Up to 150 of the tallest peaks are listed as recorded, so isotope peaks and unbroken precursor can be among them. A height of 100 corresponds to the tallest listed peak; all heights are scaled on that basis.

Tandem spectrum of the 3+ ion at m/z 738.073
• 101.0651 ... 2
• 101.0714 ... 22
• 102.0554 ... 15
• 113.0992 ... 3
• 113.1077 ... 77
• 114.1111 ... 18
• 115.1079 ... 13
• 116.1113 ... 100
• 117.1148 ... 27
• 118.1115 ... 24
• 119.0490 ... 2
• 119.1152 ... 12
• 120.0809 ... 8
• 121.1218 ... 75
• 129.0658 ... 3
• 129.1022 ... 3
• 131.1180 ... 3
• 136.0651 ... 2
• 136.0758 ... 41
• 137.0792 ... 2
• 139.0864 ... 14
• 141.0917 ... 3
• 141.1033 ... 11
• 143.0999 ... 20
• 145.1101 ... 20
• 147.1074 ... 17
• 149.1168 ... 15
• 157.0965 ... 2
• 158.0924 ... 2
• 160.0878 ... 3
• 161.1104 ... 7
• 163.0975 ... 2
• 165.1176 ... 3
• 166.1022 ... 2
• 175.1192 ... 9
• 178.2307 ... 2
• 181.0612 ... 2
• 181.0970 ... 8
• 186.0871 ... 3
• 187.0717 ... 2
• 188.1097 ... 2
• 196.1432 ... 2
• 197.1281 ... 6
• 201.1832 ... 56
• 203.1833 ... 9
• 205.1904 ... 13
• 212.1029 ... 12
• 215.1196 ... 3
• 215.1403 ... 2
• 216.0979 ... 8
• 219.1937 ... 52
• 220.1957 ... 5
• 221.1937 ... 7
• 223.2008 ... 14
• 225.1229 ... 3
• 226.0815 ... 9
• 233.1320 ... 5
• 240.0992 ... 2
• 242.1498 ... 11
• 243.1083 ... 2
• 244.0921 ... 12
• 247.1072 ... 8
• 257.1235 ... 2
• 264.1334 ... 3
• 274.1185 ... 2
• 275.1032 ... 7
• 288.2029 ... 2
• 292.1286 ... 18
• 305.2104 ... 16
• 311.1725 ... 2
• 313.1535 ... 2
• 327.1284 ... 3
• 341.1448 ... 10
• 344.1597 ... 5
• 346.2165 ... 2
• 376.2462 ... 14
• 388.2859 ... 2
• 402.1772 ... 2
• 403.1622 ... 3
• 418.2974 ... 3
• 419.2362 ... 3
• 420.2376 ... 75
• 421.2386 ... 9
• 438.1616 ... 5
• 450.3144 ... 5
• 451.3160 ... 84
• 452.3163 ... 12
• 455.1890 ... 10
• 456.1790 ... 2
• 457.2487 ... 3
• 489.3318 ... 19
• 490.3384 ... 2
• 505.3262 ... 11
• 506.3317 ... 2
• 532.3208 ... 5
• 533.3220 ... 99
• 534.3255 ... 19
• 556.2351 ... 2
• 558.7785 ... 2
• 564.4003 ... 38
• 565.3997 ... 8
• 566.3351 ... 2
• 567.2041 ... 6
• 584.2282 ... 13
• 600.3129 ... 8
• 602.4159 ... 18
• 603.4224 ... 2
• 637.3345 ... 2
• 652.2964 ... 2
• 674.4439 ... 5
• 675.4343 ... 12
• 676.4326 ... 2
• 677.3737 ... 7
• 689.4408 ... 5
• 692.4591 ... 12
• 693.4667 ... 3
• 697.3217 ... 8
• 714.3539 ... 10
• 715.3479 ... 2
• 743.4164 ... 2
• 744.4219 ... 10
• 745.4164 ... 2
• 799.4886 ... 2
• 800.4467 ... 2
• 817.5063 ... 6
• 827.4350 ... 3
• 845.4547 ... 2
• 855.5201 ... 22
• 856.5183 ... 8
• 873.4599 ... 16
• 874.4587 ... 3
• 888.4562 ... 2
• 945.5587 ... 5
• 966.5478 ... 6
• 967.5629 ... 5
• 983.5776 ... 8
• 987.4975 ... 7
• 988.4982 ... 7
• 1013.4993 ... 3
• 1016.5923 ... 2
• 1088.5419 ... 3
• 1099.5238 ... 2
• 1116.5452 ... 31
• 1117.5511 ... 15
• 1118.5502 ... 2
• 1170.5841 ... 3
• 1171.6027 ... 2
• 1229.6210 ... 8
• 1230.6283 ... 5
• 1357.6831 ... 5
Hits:
1. (+304.21)-DIPNENELQYQIK(+304.21) | confident, 99%
Elemental formula: C84[13C]14H158N24[15N]2O31 | Calculated mass: 2211.1997 Da | Matched intensity: 66% | Bonds covered: 11 of 12 | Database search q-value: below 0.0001 | Neutral mass: 2211.197 Da | Order not shown by the fragments: P3-N4
Fragment assignments: 116.11 (reporter) | 533.32 (b2) | 451.32 (y1) | 113.11 (reporter) | 420.24 (b1) | 121.12 (reporter) | 136.08 (imm Y) | 564.40 (y2) | 1116.55 (b7) | 117.11 (reporter) | 118.11 (reporter) | 101.07 (imm Q) | 855.52 (y4) | 534.33 (b2 isotope) | 292.13 (int(QY)) | 114.11 (reporter) | 305.21 (whole tag) | 873.46 (b5) | 102.06 (imm E) | 1117.55 (b7 isotope) | 584.23 (int(PNENE)) | 115.11 (reporter) | 119.12 (reporter) | 675.43 (y3-NH3) | 452.32 (y1 isotope) | 692.46 (y3) | 212.10 (int(PN)) | 244.09 (int(NE)) | 505.33 (a2) | 242.15 (int(LQ)) | 455.19 (int(PNEN)) | 341.14 (int(PNE)) | 744.42 (b4) | 421.24 (b1 isotope) | 226.08 (int(NE-H2O)) | 856.52 (y4 isotope) | 565.40 (y2 isotope) | 1229.62 (b8) | 983.58 (y5) | 216.10 (int(NE-CO)) | 987.50 (b6) | 988.50 (b6 isotope) | 966.55 (y5-NH3) | 1357.68 (b9) | 674.44 (y3-H2O) | 1230.63 (b8 isotope) | 874.46 (b5 isotope) | 1088.54 (a7) | 693.47 (y3 isotope) | 264.13 (int(QY-CO)) | 137.08 (imm Y isotope) | 1118.55 (b7 2nd isotope) | 1099.52 (b7-NH3) | 506.33 (a2 isotope) | 676.43 (y3-NH3 isotope)

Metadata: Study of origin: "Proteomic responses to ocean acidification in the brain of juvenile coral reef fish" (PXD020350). The sample was obtained from Acanthochromis polyacanthus. The proteins underwent trypsin digestion. Note that the instrument was Q Exactive HF.